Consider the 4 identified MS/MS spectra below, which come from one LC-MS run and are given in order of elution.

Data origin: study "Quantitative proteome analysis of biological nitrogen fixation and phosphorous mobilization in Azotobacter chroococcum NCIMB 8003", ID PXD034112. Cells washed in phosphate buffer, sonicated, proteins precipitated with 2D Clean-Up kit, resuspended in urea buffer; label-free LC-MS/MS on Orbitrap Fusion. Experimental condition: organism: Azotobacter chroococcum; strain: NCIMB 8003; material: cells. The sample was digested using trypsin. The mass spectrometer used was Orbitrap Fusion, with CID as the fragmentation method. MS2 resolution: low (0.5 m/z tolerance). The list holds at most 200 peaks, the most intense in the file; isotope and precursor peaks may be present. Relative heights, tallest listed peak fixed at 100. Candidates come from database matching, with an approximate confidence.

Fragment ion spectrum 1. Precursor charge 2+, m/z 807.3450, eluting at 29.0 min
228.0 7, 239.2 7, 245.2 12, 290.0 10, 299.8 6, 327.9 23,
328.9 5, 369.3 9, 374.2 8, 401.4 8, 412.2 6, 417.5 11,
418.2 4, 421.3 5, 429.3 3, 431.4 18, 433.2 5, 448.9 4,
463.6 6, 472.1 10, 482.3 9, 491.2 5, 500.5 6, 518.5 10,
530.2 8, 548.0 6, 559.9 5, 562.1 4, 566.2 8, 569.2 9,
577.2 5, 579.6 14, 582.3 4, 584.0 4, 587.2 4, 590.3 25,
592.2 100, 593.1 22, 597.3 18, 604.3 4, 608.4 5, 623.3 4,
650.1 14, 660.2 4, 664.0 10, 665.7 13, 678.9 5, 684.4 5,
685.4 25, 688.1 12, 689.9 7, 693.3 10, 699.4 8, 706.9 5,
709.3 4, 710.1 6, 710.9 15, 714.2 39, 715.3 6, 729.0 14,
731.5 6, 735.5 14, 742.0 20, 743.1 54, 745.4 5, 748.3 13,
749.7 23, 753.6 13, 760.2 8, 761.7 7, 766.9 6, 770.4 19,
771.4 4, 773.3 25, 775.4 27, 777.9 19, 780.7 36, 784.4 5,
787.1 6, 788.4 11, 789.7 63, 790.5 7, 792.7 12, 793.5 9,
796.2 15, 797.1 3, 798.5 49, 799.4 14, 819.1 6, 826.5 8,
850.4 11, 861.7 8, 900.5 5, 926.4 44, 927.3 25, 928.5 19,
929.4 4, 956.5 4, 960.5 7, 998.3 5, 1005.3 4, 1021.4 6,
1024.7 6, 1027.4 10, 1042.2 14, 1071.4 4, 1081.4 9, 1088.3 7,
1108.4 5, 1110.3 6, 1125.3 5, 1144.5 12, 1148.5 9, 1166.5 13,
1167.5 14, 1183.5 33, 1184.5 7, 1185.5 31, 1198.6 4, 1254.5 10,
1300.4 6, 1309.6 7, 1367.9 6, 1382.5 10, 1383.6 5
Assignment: MIADPC(+57.02)PDC(+57.02)HGQGR
Confidence in the match: confident
Elemental formula: C63H100N22O22S3
Calculated mass: 1612.6545 Da
Bond coverage: 8 of 13
Order not shown by the fragments: P5-C6, P7-D8, C9-G11, G13-R14
Assignments:
592.2  y10++
798.5  parent-H2O++
926.4  y8
714.2  y6
1183.5  y10
685.4  y12++
927.3  y8 iso1
742.0  y13++
431.4  b4
650.1  y11++
1166.5  y10-NH3
245.2  b2
688.1  b6
1254.5  b11
1382.5  b12
1184.5  y10 iso1
715.3  y6 iso1
900.5  b8
1383.6  b12 iso1

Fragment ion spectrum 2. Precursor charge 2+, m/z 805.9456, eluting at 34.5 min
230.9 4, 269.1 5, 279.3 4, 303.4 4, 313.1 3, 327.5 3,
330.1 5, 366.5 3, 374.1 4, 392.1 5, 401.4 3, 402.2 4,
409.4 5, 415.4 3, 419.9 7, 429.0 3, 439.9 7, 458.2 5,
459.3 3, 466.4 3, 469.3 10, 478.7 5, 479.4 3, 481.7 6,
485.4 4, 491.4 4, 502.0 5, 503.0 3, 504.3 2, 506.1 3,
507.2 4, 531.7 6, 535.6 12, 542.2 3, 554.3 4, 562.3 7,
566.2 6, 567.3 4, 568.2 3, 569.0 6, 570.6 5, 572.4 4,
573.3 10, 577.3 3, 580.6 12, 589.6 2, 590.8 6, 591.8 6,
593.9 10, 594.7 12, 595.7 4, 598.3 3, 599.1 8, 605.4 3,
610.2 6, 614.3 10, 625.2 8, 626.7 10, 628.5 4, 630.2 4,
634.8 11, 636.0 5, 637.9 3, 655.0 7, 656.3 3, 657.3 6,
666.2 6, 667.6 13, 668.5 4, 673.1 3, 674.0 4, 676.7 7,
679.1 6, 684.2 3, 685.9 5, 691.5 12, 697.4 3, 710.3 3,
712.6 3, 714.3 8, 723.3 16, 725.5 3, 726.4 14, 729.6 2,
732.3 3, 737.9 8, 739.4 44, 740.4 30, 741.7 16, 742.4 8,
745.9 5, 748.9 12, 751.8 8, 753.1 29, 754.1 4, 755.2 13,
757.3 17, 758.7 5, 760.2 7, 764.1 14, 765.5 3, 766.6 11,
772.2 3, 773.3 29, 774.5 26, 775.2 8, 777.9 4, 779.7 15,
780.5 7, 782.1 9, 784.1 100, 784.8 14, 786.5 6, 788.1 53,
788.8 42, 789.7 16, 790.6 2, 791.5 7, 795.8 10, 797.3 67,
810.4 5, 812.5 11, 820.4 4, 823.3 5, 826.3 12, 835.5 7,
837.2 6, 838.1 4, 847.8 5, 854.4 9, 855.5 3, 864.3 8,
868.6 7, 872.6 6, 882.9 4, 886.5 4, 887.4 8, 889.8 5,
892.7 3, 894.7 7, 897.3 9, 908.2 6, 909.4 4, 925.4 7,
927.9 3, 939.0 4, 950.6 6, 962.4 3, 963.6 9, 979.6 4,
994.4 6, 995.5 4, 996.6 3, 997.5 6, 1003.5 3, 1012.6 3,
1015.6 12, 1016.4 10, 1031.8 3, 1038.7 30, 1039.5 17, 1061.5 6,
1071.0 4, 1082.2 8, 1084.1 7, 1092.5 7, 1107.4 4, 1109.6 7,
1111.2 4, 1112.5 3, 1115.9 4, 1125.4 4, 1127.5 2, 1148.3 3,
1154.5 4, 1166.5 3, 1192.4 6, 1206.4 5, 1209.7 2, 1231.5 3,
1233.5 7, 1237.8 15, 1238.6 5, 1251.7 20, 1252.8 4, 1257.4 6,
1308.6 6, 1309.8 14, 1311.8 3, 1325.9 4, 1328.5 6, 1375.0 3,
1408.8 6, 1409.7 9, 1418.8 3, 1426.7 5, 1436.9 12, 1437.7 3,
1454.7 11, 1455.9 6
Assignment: ALGTPREEALAQAQR
Confidence in the match: confident
Elemental formula: C67H115N23O23
Calculated mass: 1609.8536 Da
Bond coverage: 7 of 14
Order not shown by the fragments: A1-R6, A9-L10, A11-Q12
Assignments:
797.3  parent-H2O++
1038.7  b10
1251.7  y11-NH3
757.3  y7
1237.8  b12
1436.9  b14
1015.6  y9
573.3  y5
854.4  b8
303.4  y2
1252.8  y11-NH3 iso1
725.5  b7
1437.7  b14 iso1
855.5  b8 iso1

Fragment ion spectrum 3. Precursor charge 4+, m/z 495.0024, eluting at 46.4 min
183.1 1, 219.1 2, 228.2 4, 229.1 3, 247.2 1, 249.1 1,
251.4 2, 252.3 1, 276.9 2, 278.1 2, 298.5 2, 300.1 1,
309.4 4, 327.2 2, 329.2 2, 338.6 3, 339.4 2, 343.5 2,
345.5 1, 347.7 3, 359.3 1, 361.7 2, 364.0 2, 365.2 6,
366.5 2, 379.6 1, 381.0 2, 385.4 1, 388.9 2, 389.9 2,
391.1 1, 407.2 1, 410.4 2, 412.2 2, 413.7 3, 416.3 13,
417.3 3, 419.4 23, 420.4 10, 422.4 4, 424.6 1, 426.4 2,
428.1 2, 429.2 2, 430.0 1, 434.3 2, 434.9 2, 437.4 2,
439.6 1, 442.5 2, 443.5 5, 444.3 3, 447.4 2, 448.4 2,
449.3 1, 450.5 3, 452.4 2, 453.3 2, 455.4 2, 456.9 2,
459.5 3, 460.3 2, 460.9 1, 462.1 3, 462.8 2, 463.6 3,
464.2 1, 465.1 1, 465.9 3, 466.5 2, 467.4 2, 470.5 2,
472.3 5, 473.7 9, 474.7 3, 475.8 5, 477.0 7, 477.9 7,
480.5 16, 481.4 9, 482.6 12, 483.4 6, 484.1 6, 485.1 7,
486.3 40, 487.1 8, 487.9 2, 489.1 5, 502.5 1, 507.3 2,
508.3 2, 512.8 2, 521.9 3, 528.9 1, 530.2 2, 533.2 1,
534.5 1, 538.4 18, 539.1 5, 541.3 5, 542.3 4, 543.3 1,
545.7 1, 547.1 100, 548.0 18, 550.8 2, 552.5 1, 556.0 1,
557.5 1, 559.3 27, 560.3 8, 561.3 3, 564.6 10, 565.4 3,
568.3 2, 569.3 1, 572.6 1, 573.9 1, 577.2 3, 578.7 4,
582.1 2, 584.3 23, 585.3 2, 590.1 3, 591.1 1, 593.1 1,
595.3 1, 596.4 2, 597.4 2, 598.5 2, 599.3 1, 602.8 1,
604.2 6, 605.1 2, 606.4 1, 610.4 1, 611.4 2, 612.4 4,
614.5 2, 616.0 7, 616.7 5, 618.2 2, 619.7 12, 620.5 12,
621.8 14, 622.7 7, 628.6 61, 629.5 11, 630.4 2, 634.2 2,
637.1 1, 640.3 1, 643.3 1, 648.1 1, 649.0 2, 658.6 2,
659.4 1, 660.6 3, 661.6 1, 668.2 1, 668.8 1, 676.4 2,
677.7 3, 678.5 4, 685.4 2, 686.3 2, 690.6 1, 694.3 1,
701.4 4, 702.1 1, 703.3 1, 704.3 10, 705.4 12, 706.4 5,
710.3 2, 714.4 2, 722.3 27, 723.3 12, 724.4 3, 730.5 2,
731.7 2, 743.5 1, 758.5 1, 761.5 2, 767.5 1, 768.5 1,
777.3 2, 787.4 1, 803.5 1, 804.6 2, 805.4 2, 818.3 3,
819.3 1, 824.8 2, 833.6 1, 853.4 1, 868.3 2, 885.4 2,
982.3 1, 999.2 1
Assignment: LNTDDYYNFVDDKKVK
Confidence in the match: confident
Elemental formula: C89H133N21O30
Calculated mass: 1975.9527 Da
Bond coverage: 5 of 15
Order not shown by the fragments: L1-N2, N8-K16
Assignments:
547.1  y9++
628.6  y10++
559.3  b5
722.3  b6
419.4  y10+++
584.3  y14+++
416.3  y7++ or a4
723.3  b6 iso1
705.4  b6-NH3
704.3  b6-H2O
473.7  y11+++
560.3  b5 iso1
706.4  b6-NH3 iso1
329.2  b3

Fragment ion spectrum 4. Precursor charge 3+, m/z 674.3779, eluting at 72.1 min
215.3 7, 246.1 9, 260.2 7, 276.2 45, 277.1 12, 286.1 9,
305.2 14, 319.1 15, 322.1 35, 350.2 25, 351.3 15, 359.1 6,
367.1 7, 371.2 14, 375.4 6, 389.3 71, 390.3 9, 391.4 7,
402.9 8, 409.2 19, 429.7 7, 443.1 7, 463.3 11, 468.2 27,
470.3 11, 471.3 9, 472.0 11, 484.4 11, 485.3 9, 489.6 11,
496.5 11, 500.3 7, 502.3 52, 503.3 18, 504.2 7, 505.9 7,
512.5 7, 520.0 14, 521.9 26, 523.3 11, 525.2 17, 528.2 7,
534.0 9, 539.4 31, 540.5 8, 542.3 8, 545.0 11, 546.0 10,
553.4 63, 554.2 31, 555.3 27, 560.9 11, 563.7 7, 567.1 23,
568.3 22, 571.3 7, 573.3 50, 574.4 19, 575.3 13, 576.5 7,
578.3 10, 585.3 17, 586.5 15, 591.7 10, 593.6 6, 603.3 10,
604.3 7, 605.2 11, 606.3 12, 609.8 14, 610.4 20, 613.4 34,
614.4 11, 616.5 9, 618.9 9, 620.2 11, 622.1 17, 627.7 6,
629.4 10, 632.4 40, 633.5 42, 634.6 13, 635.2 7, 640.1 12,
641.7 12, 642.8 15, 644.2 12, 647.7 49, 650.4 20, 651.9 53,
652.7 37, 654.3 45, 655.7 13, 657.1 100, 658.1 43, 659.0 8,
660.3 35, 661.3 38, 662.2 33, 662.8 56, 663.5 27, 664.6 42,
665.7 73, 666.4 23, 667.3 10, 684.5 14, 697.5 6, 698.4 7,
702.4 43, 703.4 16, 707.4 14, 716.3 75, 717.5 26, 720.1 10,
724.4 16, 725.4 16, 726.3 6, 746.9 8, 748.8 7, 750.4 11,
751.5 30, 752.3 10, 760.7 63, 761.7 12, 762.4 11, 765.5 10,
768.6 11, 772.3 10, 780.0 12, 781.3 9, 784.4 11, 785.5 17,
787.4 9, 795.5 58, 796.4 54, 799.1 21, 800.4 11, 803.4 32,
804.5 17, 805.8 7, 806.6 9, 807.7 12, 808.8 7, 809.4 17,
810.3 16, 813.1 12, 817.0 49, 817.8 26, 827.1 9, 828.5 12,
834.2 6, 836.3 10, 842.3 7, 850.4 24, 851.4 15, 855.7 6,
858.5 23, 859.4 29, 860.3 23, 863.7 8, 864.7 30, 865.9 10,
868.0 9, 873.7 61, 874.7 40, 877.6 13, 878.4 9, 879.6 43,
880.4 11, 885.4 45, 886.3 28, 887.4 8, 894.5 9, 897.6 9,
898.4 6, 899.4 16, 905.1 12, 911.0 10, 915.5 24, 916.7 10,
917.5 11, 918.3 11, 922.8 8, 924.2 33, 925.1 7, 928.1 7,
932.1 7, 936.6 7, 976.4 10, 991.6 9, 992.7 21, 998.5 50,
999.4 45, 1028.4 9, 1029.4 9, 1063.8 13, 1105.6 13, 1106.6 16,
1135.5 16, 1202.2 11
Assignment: GLAAKDFSSVELTEALLTR
Confidence in the match: confident
Elemental formula: C89H149N23O30
Calculated mass: 2020.0841 Da
Bond coverage: 9 of 18
Order not shown by the fragments: G1-S8, S9-V10, E14-A15
Assignments:
389.3  y3
553.4  b11++
760.7  b15++
873.7  b17++
502.3  y4
573.3  y5 or y10++
817.0  b16++
276.2  y2
702.4  y6
660.3  b13++ or y12++
924.2  b18++
803.4  y7
503.3  y4 iso1
804.5  y7 iso1
785.5  y7-H2O
371.2  y3-H2O
1105.6  b11
523.3  y9++
616.5  y11++
390.3  y3 iso1